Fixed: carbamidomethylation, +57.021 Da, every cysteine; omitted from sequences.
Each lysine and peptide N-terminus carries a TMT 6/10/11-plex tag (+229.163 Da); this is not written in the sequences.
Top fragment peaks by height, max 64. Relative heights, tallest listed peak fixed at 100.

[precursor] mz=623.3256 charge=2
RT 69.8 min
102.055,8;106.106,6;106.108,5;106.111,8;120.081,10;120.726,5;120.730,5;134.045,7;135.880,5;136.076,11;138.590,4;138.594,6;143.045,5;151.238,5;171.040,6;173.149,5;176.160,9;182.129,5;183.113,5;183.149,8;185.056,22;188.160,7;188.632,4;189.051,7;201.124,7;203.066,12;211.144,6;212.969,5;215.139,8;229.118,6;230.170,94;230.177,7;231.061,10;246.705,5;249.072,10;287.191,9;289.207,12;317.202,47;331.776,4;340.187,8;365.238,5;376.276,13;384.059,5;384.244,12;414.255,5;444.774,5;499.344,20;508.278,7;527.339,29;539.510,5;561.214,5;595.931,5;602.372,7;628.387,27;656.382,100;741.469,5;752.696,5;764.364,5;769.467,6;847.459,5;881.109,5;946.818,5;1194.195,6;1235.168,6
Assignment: SPIEILDDD
Match confidence: firm, 99%
Modified residues: only the fixed ones
Precursor error: +2.2 ppm
Matched intensity: 54%
From protein: Kinesin-like protein subito (sub, Q9V877)
Protein positions: 620-628
Residues the ladder does not order: L6-D7
Interpreted peaks: 656.382 (b4), 230.170 (whole tag), 317.202 (b1), 527.339 (b3), 628.387 (a4), 499.344 (a3), 289.207 (a1), 231.061 (y2-H2O), 249.072 (y2), 340.187 (internal-PIE), 102.055 (imm(E)), 134.045 (y1), 769.467 (b5), 741.469 (a5), 414.255 (b2)

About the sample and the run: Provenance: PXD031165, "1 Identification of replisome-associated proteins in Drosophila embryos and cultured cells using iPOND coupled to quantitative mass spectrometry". The sample was sourced from Drosophila melanogaster. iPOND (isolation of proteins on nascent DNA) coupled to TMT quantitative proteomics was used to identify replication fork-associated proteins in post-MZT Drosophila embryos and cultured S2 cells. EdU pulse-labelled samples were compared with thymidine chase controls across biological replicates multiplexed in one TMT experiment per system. Recorded for this sample: material: whole embryos; time: 3-5 h after egg laying (post-MZT); extract: iPOND streptavidin pull-down of EdU-labelled nascent chromatin; multiplexed conditions: EdU pulse and thymidine chase replicates. Cleaved with trypsin. The spectra were recorded with HCD fragmentation.